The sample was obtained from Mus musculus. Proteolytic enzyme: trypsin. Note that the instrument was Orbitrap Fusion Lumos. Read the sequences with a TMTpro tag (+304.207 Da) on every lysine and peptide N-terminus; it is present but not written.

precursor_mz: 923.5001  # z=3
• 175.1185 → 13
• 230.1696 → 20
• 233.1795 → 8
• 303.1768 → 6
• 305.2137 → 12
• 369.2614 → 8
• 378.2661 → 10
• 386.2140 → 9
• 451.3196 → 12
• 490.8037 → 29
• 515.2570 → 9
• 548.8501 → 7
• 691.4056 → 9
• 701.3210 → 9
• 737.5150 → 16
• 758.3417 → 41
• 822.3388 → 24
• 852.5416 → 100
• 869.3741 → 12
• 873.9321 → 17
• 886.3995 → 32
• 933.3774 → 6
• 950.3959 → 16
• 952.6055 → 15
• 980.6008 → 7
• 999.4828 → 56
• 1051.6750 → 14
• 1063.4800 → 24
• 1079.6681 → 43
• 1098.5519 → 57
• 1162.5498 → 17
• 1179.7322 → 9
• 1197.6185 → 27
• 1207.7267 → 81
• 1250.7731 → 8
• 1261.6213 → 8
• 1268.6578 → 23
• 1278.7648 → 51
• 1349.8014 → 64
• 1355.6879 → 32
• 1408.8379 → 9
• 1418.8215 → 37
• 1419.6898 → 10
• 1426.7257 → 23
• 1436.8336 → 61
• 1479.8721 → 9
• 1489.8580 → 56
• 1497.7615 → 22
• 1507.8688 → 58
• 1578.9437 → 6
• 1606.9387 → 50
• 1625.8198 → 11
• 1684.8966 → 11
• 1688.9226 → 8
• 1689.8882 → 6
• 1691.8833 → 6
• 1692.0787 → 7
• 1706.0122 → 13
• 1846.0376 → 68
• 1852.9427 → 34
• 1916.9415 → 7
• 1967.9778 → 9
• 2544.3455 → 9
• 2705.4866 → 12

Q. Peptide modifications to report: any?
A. Yes, it has deamidation on N2 and oxidation on M19.

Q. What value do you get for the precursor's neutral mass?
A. Mass (neutral) 2767.478 Da, computed as (m/z − 1.00728) × 3.

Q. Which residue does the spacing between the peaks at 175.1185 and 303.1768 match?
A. The residue mass of glutamine (Q) is 128.0586, which matches the gap of 128.0583.

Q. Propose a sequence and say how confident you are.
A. KN[Deamidated]GAVQAASAVVLQGGEEM[Oxidation]QR - 99%

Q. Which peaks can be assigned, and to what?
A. y1 (175.1185), y2 (303.1768), cleaved tag (305.2137), b1^2 (369.2614), y3-64 (386.2140), b4^2 (490.8037), y4-64 (515.2570), y6-64 (701.3210), b1 (737.5150), y7-64 (758.3417), y7 (822.3388), b2 (852.5416), y8-64 (886.3995), y8-17 (933.3774), y8 (950.3959), a4 (952.6055), b4 (980.6008), y9-64 (999.4828), a5 (1051.6750), y9 (1063.4800), b5 (1079.6681), y10-64 (1098.5519), y10 (1162.5498), a6 (1179.7322), y11-64 (1197.6185), b6 (1207.7267), a7 (1250.7731), y11 (1261.6213), y12-64 (1268.6578), b7 (1278.7648), b8 (1349.8014), y13-64 (1355.6879), a9 (1408.8379), b9-18 (1418.8215), y13 (1419.6898), y14-64 (1426.7257), b9 (1436.8336), a10 (1479.8721), b10-18 (1489.8580), y15-64 (1497.7615), b10 (1507.8688), a11 (1578.9437), b11 (1606.9387), y16-64 (1625.8198), b12 (1706.0122), y19-64 (1852.9427), y19 (1916.9415), y20-64 (1967.9778)

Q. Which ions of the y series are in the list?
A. y1, y2, y7, y8, y9, y10, y11, y13 and y19.

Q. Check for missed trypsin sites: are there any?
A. Count: 1. Location: after K1.